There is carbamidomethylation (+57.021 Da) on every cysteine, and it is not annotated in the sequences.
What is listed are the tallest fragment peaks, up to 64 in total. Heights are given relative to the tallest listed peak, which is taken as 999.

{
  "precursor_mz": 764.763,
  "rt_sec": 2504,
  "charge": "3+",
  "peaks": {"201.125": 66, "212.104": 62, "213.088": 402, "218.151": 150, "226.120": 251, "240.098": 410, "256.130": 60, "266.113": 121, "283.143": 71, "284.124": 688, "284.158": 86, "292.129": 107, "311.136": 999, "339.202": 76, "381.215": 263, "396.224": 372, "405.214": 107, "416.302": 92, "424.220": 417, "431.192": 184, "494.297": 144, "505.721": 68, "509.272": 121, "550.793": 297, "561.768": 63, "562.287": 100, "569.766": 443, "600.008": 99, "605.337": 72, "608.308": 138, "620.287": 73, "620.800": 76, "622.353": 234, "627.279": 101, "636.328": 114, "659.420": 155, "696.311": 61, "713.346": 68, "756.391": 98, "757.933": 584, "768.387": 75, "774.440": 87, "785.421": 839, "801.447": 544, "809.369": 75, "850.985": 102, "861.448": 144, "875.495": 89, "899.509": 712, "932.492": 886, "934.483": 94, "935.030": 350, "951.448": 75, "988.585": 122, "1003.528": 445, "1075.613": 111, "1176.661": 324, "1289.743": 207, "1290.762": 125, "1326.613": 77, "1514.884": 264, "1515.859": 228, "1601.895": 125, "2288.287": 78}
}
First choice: (pyro)-QQAIAPVSPQITSLTDKDIKR, secure, 99%
Explained intensity: 52%
Cleavages seen: 15 of 20
Protein match: Gelsolin-like (LOC116413049, A0ABM3M9H5)
Position in protein: 24-44
Protein's organism: Galleria mellonella
Neutral mass: 2291.267 Da
Ions assigned: y3 = 416.302; y5 = 659.420; y6 = 774.440; y7 = 875.495; y8 = 988.585; y9 = 1075.613; y10 = 1176.661; y11 = 1289.743; y13++ = 757.933; y14 = 1601.895; y14++ = 801.447; y15++ = 850.985; y16++ = 899.509; y17++ = 935.030; b2 = 240.098; b3 = 311.136; b4 = 424.220; b10 = 1003.528; a2 = 212.104; a3 = 283.143; a4 = 396.224; int. SL = 201.125; int. PQ = 226.120; int. PQI = 339.202; int. PVSP = 381.215; int. PVSPQ = 509.272; int. PVSPQI = 622.353

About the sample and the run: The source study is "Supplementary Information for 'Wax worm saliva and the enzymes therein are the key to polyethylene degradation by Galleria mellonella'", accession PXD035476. The sample material stems from Galleria mellonella. Sample conditions: material: saliva; time: larva; medium: beeswax. Proteins were proteolysed with trypsin. MS instrument: Q Exactive HF.